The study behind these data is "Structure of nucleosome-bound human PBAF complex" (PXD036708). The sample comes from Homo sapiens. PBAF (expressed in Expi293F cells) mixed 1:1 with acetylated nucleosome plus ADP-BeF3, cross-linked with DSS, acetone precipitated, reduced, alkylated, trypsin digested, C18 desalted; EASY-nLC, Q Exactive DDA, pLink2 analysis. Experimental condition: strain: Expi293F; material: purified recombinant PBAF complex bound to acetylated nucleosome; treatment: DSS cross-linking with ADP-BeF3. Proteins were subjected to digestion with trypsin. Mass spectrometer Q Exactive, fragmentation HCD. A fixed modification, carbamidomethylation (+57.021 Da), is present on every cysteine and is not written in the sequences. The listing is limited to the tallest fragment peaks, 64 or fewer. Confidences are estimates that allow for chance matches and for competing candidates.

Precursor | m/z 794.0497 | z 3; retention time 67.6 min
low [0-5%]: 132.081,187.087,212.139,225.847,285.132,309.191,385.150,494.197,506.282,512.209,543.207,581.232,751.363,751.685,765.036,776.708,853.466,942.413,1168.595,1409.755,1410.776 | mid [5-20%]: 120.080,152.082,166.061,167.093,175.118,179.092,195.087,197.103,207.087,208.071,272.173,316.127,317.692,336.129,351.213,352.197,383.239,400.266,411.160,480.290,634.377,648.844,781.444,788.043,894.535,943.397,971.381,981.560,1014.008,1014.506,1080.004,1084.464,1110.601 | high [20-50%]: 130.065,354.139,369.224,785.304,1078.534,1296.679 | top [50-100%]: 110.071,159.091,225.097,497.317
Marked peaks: 400.266 [y3+ +PRK], 497.317 [y4+ +P], 634.377 [y5+ +H], 317.692 [y5++], 781.444 [y6+ +F], 894.535 [y7+ +L], 981.560 [y8+ +S], 1110.601 [y9+ +E], 1296.679 [y10+ +W], 648.844 [y10++], 1409.755 [y11+ +I], 1014.008 [y17++], 1078.534 [y18++ +E], 765.036 [y19+++ +H], 225.097 [b2+ +SH], 354.139 [b3+ +E], 411.160 [b4+ +G], 512.209 [b5+ +T], 785.304 [b8+ +SGE], 971.381 [b9+ +W], 1084.464 [b10+ +I], 942.413 [b16++], 383.239 [y3-NH3+], 480.290 [y4-NH3+], 207.087 [b2-H2O+], 336.129 [b3-H2O+], 494.197 [b5-H2O+], 581.232 [b6-H2O+], 197.103 [a2+], 788.043 [prec-H2O+++], 285.132 [FH internal], 316.127 [EW internal], 351.213 [PPR internal], 110.071 [imm. H], 120.080 [imm. F], 159.091 [imm. W], 1014.506 [y17++ 13C]
Peptide call: SHEGTSGEWIWESLFHPPRK (very high, 99%)
Modifications: none; Calculated monoisotopic mass: 2379.1396 Da; Precursor mass error: -5.2 ppm; Share of listed intensity explained: 79%; Cleavages seen: 15 of 19; Species: Homo sapiens